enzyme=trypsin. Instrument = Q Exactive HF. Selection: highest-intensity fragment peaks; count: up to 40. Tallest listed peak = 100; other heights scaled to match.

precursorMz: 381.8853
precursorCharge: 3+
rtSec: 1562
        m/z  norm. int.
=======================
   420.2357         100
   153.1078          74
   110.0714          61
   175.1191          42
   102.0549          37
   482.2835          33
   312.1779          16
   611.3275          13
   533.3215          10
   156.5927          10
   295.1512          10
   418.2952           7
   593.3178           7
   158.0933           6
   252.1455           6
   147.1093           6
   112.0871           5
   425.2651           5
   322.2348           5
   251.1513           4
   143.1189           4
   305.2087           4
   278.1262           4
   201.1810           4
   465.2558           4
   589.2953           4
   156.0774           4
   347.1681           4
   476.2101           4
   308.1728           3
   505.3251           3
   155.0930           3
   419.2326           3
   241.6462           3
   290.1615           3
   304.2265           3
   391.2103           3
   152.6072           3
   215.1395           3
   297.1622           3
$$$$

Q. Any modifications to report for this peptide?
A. Yes, the peptide bears an iTRAQ 8-plex tag on the N-terminus.

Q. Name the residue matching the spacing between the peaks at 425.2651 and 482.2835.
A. Difference 57.0184, in line with glycine (G) (residue mass 57.0215).

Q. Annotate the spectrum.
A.
* 175.1191 = y1 +R
* 312.1779 = y2 +H
* 156.5927 = y2++
* 425.2651 = y3 +L
* 482.2835 = y4 +G
* 241.6462 = y4++
* 611.3275 = y5 +E
* 420.2357 = b1 +(itraq8)-D
* 533.3215 = b2 +L
* 158.0933 = y1-NH3
* 295.1512 = y2-NH3
* 465.2558 = y4-NH3
* 593.3178 = y5-H2O
* 297.1622 = y5-H2O++
* 505.3251 = a2
* 251.1513 = internal LH
* 308.1728 = internal GLH
* 102.0549 = imm. E
* 110.0714 = imm. H
* 112.0871 = imm. R-NH3

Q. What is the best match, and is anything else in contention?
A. (itraq8)-DLEGLHR
Estimated confidence: very strong, 99%